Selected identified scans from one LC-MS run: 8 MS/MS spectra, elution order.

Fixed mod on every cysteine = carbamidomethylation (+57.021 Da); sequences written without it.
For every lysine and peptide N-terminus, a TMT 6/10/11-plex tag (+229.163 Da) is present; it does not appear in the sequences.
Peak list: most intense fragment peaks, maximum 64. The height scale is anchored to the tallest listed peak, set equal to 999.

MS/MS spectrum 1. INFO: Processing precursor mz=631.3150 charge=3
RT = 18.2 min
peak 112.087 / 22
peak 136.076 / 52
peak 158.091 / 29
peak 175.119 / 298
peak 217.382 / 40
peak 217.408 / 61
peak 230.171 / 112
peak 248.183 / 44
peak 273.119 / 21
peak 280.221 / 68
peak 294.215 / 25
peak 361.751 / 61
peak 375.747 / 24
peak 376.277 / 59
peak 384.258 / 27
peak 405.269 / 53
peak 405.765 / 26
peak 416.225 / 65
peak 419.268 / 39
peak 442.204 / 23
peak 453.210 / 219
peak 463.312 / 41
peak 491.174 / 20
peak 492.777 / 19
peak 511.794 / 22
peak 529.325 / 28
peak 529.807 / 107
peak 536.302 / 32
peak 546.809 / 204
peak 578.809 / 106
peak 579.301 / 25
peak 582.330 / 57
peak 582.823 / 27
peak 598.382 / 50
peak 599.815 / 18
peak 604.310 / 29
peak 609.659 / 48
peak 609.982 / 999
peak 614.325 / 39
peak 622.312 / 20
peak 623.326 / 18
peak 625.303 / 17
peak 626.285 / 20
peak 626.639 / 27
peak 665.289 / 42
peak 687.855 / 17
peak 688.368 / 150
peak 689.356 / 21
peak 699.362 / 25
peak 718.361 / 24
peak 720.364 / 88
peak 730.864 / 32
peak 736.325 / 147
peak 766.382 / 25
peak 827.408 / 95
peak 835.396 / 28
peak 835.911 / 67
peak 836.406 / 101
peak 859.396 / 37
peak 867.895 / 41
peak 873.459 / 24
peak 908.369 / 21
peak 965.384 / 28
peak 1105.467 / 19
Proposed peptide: KYSM[Oxidation]GDAPDYDR
Chance of being right: 0.99
Alternative assignments: none close
Monoisotopic mass: 1890.9188 Da
Peak assignments:
175.119 → y1 +R
453.210 → y3 +YD
665.289 → y5 +PD
736.325 → y6 +A
908.369 → y8 +GD
294.215 → b1^2+ +K
375.747 → b2^2+ +Y
419.268 → b3^2+ +S
492.777 → b4^2+ +M[Oxidation]
578.809 → b6^2+ +GD
614.325 → b7^2+ +A
720.364 → b9^2+ +PD
859.396 → b11^2+ +YD
158.091 → y1-NH3
273.119 → y2-NH3
609.982 → parent-CH4SO^3+
625.303 → parent-H2O^3+
491.174 → PDYD internal
112.087 → imm(R-NH3)
136.076 → imm(Y)
230.171 → intact tag

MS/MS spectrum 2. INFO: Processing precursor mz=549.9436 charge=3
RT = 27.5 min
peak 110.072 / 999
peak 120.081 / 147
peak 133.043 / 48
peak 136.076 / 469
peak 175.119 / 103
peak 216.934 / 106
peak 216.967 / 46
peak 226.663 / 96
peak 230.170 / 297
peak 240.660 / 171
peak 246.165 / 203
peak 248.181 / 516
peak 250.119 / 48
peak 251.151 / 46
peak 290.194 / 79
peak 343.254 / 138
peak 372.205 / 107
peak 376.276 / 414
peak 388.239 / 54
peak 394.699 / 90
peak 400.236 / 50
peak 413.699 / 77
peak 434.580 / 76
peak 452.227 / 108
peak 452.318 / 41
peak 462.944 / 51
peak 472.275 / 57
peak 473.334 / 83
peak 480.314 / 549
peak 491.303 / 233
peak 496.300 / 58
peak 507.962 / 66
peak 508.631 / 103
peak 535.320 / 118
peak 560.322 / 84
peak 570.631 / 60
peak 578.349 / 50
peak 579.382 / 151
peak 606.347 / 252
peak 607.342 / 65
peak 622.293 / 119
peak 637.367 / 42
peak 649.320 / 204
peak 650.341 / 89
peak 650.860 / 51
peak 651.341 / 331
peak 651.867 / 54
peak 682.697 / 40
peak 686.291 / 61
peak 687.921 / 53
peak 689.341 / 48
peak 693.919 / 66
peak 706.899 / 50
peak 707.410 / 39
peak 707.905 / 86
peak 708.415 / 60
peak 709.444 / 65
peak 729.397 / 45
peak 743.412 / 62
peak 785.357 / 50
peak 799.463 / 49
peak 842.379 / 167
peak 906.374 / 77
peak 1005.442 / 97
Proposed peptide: IHVYGYSM[Oxidation]GYGR
Chance of being right: 0.99
Alternative assignments: none close
Monoisotopic mass: 1646.8078 Da
Peak assignments:
175.119 → y1 +R
452.227 → y4 +GYG
686.291 → y6 +SM[Oxidation]
906.374 → y8 +GY
343.254 → b1 +I
480.314 → b2 +H
240.660 → b2^2+
579.382 → b3 +V
290.194 → b3^2+
799.463 → b5 +YG
400.236 → b5^2+
622.293 → y6-CH4SO
785.357 → y7-CH4SO
842.379 → y8-CH4SO
1005.442 → y9-CH4SO
452.318 → a2
110.072 → imm(H)
136.076 → imm(Y)
230.170 → intact tag

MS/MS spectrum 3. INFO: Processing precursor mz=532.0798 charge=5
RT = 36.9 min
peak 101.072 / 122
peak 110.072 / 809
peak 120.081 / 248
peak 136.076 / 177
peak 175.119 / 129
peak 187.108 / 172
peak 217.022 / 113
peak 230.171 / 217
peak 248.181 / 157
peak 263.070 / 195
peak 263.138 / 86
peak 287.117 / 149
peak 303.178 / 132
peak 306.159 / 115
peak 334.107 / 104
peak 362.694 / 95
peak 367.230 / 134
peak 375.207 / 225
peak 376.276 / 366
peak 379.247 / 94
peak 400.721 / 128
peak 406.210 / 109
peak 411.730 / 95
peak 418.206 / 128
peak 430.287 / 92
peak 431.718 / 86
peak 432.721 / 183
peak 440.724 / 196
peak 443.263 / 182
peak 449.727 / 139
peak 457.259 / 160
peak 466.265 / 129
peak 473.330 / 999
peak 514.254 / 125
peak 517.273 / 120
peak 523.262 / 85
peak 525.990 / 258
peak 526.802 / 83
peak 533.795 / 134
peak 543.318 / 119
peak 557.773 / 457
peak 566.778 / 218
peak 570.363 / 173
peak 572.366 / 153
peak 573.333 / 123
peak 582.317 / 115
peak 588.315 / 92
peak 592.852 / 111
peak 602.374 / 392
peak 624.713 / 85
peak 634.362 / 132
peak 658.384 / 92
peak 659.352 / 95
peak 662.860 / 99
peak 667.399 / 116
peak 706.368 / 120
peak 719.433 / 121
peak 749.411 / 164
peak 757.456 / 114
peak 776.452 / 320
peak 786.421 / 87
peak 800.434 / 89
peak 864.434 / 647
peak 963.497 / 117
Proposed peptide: DLHESSFSLSGSQIDDHVPK
Chance of being right: 0.99
Alternative assignments: none close
Monoisotopic mass: 2655.3546 Da
Peak assignments:
376.276 → y1 +K
473.330 → y2 +P
526.802 → y7^2+
662.860 → y10^2+ +GSQ
706.368 → y11^2+ +S
362.694 → b4^2+
406.210 → b5^2+ +S
449.727 → b6^2+ +S
523.262 → b7^2+ +F
566.778 → b8^2+ +S
582.317 → y8-NH3^2+
440.724 → b6-H2O^2+
514.254 → b7-H2O^2+
557.773 → b8-H2O^2+
430.287 → a2
101.072 → imm(Q)
110.072 → imm(H)
120.081 → imm(F)
230.171 → intact tag

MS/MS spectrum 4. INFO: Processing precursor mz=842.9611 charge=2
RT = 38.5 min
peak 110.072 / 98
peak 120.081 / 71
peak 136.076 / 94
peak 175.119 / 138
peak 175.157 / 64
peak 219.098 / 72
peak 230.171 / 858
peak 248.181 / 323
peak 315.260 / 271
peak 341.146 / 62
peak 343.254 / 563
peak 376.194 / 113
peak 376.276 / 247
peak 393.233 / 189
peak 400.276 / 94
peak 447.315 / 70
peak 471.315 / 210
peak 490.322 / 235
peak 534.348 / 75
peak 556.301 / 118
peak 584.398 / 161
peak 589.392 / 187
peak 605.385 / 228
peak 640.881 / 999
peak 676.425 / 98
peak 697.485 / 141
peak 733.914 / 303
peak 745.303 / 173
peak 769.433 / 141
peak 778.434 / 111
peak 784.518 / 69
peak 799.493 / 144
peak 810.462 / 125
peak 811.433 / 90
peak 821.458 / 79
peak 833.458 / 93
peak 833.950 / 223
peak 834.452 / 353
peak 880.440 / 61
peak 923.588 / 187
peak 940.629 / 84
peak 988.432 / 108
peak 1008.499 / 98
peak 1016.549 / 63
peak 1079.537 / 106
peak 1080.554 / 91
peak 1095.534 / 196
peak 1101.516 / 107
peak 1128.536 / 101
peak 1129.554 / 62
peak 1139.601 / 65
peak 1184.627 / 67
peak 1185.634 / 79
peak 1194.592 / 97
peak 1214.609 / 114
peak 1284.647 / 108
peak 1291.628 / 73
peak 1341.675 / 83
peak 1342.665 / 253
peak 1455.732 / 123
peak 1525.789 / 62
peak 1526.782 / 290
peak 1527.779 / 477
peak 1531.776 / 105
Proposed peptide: LQLLSRPQDGEAE
Chance of being right: 0.99
Alternative assignments: none close
Monoisotopic mass: 1683.8995 Da
Peak assignments:
219.098 → y2 +AE
745.303 → y7
988.432 → y9 +SR
1101.516 → y10 +L
1214.609 → y11 +L
1342.665 → y12 +Q
343.254 → b1 +L
471.315 → b2 +Q
584.398 → b3 +L
697.485 → b4 +L
784.518 → b5 +S
940.629 → b6 +R
640.881 → b9^2+ +PQD
733.914 → b11^2+ +GE
769.433 → b12^2+ +A
923.588 → b6-NH3
315.260 → a1
833.950 → parent-H2O^2+
834.452 → parent-NH3^2+
341.146 → PQD internal
230.171 → intact tag

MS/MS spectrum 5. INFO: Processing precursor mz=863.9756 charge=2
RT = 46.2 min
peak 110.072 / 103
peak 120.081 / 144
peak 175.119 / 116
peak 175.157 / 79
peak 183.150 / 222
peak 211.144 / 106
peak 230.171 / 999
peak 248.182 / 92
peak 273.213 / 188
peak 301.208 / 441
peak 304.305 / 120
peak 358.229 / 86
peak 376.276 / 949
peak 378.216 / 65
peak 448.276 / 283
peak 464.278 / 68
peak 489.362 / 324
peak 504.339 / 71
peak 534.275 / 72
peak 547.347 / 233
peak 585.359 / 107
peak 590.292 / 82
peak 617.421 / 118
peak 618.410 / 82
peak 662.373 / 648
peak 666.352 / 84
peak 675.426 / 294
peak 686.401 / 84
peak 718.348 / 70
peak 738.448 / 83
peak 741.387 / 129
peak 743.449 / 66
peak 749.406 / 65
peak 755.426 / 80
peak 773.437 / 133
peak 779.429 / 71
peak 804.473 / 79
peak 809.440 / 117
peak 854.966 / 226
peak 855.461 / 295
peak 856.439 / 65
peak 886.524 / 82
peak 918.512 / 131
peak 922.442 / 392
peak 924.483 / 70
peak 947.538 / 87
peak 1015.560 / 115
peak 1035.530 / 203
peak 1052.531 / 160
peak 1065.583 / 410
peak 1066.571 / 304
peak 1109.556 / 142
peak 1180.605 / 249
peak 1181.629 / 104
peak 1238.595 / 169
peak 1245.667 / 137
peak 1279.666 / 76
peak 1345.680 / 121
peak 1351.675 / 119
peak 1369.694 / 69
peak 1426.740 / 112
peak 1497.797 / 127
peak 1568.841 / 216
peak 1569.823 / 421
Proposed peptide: AFVDFNEGEIK
Chance of being right: 0.99
Alternative assignments: none close
Monoisotopic mass: 1725.9343 Da
Peak assignments:
376.276 → y1 +K
489.362 → y2 +I
618.410 → y3 +E
675.426 → y4 +G
804.473 → y5 +E
918.512 → y6 +N
1065.583 → y7 +F
1180.605 → y8 +D
1279.666 → y9 +V
1426.740 → y10 +F
301.208 → b1 +A
448.276 → b2 +F
547.347 → b3 +V
662.373 → b4 +D
809.440 → b5 +F
1052.531 → b7 +NE
1109.556 → b8 +G
1238.595 → b9 +E
1351.675 → b10 +I
273.213 → a1
854.966 → parent-H2O^2+
855.461 → parent-NH3^2+
120.081 → imm(F)
230.171 → intact tag
Likely also present: QQVTSLETNDPILGFQATNER, charge 3, m/z 864.12; its peaks: y1 175.119, b3 585.359, y5 590.292, b4 686.401, y6 718.348, b5 773.437, b6 886.524, y8 922.442, b7 1015.560, y9 1035.530, y11 1245.667, b10 1345.680

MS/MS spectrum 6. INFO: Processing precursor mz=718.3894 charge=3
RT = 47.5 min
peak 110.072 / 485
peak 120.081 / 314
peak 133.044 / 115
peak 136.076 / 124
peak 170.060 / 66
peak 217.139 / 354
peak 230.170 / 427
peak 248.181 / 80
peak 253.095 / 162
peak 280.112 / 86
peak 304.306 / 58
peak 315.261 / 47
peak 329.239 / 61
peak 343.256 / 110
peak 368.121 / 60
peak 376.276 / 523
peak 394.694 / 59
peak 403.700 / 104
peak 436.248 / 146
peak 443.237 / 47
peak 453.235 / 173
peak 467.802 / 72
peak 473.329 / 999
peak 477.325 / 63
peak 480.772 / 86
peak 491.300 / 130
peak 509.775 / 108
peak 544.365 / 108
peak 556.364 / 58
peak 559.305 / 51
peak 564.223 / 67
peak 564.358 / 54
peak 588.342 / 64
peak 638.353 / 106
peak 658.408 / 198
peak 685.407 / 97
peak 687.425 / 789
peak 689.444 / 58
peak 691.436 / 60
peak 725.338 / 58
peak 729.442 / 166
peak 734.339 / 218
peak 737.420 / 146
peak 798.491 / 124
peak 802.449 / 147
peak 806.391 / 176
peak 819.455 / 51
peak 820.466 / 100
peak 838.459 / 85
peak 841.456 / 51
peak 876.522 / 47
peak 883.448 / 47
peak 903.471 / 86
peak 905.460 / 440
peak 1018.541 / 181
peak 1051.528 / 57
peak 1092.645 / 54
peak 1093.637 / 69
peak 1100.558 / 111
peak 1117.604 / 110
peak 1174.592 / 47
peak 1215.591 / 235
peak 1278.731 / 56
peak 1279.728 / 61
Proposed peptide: DNM[Oxidation]SIVLVCFANAPK
Chance of being right: 0.99
Alternative assignments: none close
Monoisotopic mass: 2152.1426 Da
Peak assignments:
376.276 → y1 +K
473.329 → y2 +P
544.365 → y3 +A
658.408 → y4 +N
729.442 → y5 +A
876.522 → y6 +F
806.391 → b5
905.460 → b6 +V
1018.541 → b7 +L
1117.604 → b8 +V
841.456 → b6-CH4SO
120.081 → imm(F)
133.044 → imm(C(cam))
230.170 → intact tag

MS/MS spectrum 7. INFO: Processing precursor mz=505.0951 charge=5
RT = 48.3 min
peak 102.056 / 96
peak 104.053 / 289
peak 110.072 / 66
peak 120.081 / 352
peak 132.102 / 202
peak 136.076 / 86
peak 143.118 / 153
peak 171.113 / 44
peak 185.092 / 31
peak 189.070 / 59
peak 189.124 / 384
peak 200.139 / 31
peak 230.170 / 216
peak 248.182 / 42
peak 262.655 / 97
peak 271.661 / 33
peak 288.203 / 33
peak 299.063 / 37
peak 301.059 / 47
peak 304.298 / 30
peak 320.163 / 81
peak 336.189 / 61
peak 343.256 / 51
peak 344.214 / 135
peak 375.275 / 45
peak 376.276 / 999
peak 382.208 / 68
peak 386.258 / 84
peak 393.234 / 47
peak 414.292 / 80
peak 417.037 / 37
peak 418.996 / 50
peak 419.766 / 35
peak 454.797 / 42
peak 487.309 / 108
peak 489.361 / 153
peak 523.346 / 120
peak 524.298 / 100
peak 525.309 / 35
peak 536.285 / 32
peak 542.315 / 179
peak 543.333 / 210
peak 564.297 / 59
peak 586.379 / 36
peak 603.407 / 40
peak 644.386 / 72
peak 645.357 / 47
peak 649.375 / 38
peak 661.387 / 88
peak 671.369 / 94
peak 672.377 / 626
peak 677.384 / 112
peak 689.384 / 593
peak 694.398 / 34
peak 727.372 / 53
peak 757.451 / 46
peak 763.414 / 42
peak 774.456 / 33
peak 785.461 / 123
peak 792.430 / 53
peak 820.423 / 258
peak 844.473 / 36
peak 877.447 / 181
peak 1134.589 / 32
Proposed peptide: LAEELPSLTHLNLSGNNLK
Chance of being right: 0.99
Alternative assignments: none close
Monoisotopic mass: 2520.4317 Da
Peak assignments:
376.276 → y1 +K
489.361 → y2 +L
603.407 → y3 +N
343.256 → b1 +L
414.292 → b2 +A
543.333 → b3 +E
672.377 → b4 +E
785.461 → b5 +L
586.379 → y3-NH3
844.473 → y6-NH3
644.386 → a4
536.285 → PSLTH internal
102.056 → imm(E)
110.072 → imm(H)
230.170 → intact tag

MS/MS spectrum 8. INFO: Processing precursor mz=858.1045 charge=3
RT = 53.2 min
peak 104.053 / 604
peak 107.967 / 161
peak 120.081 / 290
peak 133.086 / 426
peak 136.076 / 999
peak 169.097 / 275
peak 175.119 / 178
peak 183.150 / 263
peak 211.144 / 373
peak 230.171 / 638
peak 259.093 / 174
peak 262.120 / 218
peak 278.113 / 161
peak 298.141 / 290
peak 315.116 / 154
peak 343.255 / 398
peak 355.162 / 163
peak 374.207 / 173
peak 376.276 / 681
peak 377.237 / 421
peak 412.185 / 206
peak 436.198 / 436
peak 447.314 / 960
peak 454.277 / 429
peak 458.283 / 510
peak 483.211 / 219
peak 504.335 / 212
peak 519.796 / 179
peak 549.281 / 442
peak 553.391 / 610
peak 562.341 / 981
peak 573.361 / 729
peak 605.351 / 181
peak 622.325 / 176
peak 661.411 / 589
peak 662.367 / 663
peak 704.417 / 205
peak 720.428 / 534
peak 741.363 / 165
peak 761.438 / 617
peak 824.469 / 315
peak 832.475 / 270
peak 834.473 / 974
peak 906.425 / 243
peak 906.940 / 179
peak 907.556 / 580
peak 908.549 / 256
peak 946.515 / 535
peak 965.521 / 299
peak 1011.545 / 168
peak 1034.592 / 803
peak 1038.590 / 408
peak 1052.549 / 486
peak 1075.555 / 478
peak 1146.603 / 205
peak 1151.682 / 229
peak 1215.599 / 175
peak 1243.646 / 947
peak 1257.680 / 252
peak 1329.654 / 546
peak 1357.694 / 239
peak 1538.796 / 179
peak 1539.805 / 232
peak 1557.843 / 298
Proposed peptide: FPVFNMSYNPAENAVLLCTR
Chance of being right: 0.99
Alternative assignments: none close
Monoisotopic mass: 2571.2817 Da
Peak assignments:
175.119 → y1 +R
436.198 → y3 +CT
549.281 → y4 +L
662.367 → y5 +L
761.438 → y6 +V
832.475 → y7 +A
946.515 → y8 +N
1075.555 → y9 +E
1146.603 → y10 +A
1243.646 → y11 +P
622.325 → y11^2+
1357.694 → y12 +N
377.237 → b1 +F
573.361 → b3 +PV
720.428 → b4 +F
834.473 → b5 +N
965.521 → b6 +M
1052.549 → b7 +S
1215.599 → b8 +Y
1329.654 → b9 +N
169.097 → PA internal
262.120 → FN internal
278.113 → YN internal
298.141 → PAE internal
412.185 → NPAE internal
104.053 → imm(M)
120.081 → imm(F)
136.076 → imm(Y)
230.171 → intact tag

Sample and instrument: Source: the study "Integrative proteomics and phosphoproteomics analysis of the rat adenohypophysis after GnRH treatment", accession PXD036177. Sample source (organism): Rattus norvegicus. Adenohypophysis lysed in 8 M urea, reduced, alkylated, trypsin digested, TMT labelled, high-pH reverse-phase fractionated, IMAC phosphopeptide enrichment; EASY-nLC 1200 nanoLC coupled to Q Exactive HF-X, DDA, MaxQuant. Sample details: material: adenohypophysis; multiplexed conditions: negative control and GnRH (gonadorelin) treated. Digestion protease: trypsin. The fragmentation method was HCD.